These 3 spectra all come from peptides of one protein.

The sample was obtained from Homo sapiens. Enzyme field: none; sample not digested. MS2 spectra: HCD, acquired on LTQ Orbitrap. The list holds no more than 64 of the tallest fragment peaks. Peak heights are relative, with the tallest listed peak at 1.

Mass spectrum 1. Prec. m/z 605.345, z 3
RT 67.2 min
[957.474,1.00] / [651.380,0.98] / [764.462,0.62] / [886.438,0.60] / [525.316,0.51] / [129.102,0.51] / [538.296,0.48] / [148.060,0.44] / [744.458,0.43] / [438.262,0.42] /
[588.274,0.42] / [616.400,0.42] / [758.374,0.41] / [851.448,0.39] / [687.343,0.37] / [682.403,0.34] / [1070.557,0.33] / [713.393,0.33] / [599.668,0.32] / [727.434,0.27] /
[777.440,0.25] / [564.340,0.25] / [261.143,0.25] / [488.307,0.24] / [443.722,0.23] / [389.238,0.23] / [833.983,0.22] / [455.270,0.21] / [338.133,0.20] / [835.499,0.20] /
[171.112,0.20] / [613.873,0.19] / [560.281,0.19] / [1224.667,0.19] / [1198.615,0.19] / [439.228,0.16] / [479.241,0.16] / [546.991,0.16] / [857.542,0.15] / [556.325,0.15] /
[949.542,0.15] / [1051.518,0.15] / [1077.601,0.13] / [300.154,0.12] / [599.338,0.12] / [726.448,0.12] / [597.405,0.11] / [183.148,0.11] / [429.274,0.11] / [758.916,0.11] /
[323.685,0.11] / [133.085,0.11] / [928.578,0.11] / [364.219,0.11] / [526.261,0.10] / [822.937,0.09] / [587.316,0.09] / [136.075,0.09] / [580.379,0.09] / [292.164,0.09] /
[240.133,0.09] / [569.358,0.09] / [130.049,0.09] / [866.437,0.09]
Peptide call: (pyro)-QEPLHVAQALQKVKIE (almost certain, 99%)
Annotated peaks:
130.049	y1-H2O
148.060	y1
261.143	y2
338.133	b3
364.219	y6-NH3++
389.238	y3
429.274	y7++
443.722	b8++
479.241	b9++
488.307	y4
525.316	y14+++
560.281	a5
564.340	y10++
588.274	b5
599.338	p-H2O+++
599.668	p-NH3+++
613.873	y11++
616.400	y5
682.403	y12++
687.343	b6
713.393	b13++
726.448	y6-H2O
727.434	y6-NH3
744.458	y6
758.374	b7
777.440	b14++
833.983	b15++
857.542	y7
886.438	b8
928.578	y8
957.474	b9
1070.557	b10
1198.615	b11
Another precursor seems to contribute: LGEYKFQNALLVRYT [z=3] - b2 171.112, b3 300.154, y3 439.228, y4 538.296, y5 651.380, y6 764.462, y7 835.499, b7 866.437, y8 949.542, b9 1051.518, y9 1077.601, y10 1224.667

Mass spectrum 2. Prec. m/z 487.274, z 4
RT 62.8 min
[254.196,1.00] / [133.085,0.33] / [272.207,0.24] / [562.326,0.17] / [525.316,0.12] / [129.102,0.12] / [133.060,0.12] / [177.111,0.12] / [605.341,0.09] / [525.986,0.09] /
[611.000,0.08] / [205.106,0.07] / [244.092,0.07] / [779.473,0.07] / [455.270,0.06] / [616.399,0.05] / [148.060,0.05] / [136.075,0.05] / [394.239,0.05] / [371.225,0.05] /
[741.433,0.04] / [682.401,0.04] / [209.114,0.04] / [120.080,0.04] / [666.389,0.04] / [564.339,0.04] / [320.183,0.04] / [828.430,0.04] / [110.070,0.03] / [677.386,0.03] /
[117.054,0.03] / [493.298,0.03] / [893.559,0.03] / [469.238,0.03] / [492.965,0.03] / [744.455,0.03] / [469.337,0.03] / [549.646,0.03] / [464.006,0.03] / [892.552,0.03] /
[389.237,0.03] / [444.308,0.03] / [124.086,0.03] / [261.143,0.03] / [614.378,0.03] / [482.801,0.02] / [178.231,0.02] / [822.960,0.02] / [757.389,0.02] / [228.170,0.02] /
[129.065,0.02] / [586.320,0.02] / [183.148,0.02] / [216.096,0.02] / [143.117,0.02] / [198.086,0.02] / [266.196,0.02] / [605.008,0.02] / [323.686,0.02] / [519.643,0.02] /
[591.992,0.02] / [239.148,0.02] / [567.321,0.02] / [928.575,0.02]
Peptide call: DQEPLHVAQALQKVKIE (almost certain, 99%)
Annotated peaks:
110.070	imm(H)
148.060	y1
216.096	a2
244.092	b2
261.143	y2
371.225	y3-H2O
389.237	y3
394.239	y14++++
455.270	y12+++
492.965	y13+++
493.298	y13+++ isotope
525.316	y14+++
564.339	y10++
616.399	y5
682.401	y12++
744.455	y6
928.575	y8

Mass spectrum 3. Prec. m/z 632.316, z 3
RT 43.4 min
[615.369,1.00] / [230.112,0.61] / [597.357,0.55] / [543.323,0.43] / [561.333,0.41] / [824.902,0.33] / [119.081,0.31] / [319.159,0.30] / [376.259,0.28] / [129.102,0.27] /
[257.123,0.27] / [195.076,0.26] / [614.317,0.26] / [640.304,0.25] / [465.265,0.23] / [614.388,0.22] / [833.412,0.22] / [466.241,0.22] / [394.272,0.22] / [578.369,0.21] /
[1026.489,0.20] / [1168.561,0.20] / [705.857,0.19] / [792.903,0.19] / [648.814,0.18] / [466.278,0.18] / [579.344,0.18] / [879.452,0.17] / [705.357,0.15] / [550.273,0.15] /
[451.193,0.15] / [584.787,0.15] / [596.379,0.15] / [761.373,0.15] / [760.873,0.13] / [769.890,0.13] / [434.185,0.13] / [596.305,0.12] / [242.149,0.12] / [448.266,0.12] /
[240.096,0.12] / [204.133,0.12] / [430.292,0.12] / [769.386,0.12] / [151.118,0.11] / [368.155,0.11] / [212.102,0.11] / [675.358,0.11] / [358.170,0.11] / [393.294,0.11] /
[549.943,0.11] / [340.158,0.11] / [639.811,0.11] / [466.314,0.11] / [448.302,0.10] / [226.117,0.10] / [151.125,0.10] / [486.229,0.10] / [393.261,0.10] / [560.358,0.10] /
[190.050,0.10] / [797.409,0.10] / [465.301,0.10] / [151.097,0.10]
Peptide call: TQQQIQAAM(ox)GFKIDDKG (almost certain, 99%)
Annotated peaks:
204.133	y2
212.102	b2-H2O
230.112	b2
319.159	y3
340.158	b3-H2O
358.170	b3
434.185	y4
486.229	b4
584.787	y11++
639.811	y12-H2O++
640.304	y12-NH3++
648.814	y12++
675.358	y6
705.357	y13++
705.857	y13++ isotope
760.873	y14-NH3++
761.373	y14-NH3++ isotope
769.386	y14++
769.890	y14++ isotope
824.902	y15-NH3++
833.412	y15++
879.452	y8
1026.489	y9
1168.561	y11

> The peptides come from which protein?
Plasminogen activator inhibitor 1 (SERPINE1, P05121).

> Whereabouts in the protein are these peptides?
TQQQIQAAMGFKIDDKG (77-93), DQEPLHVAQALQKVKIE (334-350), QEPLHVAQALQKVKIE (335-350).

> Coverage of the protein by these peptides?
The protein has 402 residues and they cover 34 of them (8%).